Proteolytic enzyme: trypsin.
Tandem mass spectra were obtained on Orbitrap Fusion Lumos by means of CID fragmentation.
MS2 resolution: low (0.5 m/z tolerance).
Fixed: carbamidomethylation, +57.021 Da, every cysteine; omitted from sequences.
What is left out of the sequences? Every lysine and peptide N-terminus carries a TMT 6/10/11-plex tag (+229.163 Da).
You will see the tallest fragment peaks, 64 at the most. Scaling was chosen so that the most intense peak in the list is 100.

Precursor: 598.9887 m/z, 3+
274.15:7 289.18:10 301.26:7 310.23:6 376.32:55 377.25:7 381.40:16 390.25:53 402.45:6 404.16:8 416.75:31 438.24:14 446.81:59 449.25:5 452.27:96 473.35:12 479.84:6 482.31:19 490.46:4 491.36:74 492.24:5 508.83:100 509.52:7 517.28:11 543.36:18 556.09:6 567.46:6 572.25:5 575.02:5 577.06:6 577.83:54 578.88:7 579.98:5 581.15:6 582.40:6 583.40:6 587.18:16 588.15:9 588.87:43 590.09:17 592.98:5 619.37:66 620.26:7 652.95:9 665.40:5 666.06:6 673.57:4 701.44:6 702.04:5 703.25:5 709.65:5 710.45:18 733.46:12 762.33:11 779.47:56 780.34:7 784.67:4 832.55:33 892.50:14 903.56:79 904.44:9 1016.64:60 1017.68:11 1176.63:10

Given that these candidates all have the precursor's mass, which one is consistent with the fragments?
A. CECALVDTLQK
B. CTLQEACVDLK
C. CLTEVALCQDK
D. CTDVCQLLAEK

Candidate C. Matched b and y ion counts: 4 for A, 5 for B, 15 for C and 6 for D.

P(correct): 99%
Peak assignments: 310.23 (y3++) | 376.32 (y1) | 377.25 (y1 isotope) | 390.25 (b1) | 416.75 (b5++) | 446.81 (y5++) | 452.27 (b6++) | 473.35 (y2-H2O or y6-H2O++) | 482.31 (y6++) | 491.36 (y2) | 492.24 (y2 isotope) | 508.83 (b7++) | 588.87 (b8++) | 619.37 (y3) | 620.26 (y3 isotope) | 652.95 (b9++) | 701.44 (b10-H2O++) | 710.45 (b10++) | 733.46 (b4) | 762.33 (y4-NH3) | 779.47 (y4) | 780.34 (y4 isotope) | 832.55 (b5) | 892.50 (y5) | 903.56 (b6) | 904.44 (b6 isotope) | 1016.64 (b7) | 1017.68 (b7 isotope) | 1176.63 (b8)